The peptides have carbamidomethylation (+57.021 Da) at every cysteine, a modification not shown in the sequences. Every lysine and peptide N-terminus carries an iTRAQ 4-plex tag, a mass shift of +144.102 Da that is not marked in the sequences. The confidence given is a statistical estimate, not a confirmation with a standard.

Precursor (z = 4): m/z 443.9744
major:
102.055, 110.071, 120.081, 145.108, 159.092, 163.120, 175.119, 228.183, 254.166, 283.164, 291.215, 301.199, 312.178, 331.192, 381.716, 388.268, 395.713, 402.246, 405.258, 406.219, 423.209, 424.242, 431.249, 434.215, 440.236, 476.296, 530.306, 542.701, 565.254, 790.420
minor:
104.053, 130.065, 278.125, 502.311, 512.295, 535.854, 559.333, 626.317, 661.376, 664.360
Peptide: KEDEVEEWQHR - 99%
Elemental formula: C71[13C]6H117N21[15N]2O25
Precursor error: -2.7 ppm
Share of listed intensity explained: 44%
Backbone bonds with an ion: 6 of 10
Protein match: Ezrin (Ezr, P26040)
Position in protein: 438-448
Precursor neutral mass: 1771.868 Da
Order taken from the database: K1-D3, V5-E7
Assignments: y1 at 175.12, y2 at 312.18, y3 at 440.24, y4 at 626.32, b3 at 661.38, b3 2+ at 331.19, b4 at 790.42, b4 2+ at 395.71, y3-NH3 at 423.21, immonium E at 102.06, immonium H at 110.07, immonium W at 159.09, whole tag at 145.11

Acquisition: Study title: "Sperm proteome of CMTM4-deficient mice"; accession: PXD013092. The sample was taken from Mus musculus. The digestion used trypsin. The instrument used was Q Exactive.